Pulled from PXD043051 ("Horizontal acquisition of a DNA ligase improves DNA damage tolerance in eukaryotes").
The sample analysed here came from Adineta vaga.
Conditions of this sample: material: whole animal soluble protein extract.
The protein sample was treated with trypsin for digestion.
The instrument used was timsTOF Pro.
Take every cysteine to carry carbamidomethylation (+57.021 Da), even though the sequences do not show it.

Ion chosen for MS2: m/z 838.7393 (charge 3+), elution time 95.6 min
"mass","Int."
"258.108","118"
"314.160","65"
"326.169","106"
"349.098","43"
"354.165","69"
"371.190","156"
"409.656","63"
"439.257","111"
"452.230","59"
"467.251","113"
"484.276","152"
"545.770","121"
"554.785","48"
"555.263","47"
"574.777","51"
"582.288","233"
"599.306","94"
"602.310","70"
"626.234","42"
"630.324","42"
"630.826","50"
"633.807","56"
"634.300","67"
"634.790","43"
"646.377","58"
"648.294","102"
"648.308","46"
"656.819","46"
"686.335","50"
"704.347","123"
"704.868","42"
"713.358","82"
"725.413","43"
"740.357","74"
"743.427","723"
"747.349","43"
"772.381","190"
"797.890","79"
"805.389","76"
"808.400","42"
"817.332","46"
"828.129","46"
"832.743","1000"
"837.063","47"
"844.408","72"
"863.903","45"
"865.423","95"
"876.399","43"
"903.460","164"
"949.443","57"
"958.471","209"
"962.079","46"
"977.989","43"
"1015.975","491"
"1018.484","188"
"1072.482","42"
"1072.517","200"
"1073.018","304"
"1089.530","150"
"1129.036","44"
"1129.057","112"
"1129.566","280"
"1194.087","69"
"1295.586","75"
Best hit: QEILDWWHGFLADCPTGLLDK
Confidence: 99%
Also possible: none in contention
PTMs: only the fixed ones | Elemental formula: C116H168N28O33S | Theoretical neutral mass: 2513.2049 Da | Mass error: -3.5 ppm | Backbone bonds with an ion: 12 of 20 | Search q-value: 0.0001 | Order taken from the database: Q1-E2, H8-F10, T16-K21
Fragment ions: y6 = 646.377, y7 = 743.427, y8 = 903.460, y8^2 = 452.230, y9 = 1018.484, y10 = 1089.530, y14^2 = 772.381, y15^2 = 865.423, y16^2 = 958.471, y17^2 = 1015.975, y18^2 = 1072.517, y19^2 = 1129.057, b2 = 258.108, b3 = 371.190, b4 = 484.276, b5 = 599.306, b10^2 = 656.819, b11^2 = 713.358, y7-H2O = 725.413, y10-NH3 = 1072.482, y16-H2O^2 = 949.443, b3-NH3 = 354.165, b4-NH3 = 467.251, b10-NH3 = 1295.586, b10-NH3^2 = 648.294, b11-H2O^2 = 704.347, b12-NH3^2 = 740.357, prec-H2O^3 = 832.743, y18^2 isotope = 1073.018, y19^2 isotope = 1129.566